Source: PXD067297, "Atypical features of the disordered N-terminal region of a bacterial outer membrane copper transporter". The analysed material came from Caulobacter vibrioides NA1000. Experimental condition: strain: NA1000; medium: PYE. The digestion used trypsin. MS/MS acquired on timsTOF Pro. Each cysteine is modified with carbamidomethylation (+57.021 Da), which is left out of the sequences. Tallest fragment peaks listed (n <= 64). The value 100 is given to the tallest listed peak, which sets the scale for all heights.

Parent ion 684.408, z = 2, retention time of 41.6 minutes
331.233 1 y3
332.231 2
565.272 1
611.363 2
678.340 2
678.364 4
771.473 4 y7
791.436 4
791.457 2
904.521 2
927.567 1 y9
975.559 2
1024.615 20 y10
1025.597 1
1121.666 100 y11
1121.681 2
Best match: FVPPGVAQQLLAK
Assignment confidence: 0.90
Other contenders: none close
PTMs: none
Calculated mass: 1366.7973 Da
Intensity explained: 84%
Bond coverage: 5 of 12
Protein match: Phosphopantetheine adenylyltransferase (coaD, B8GVE7)
Residues: 147-159
Protein's organism: Caulobacter vibrioides
Neutral mass: 1366.801 Da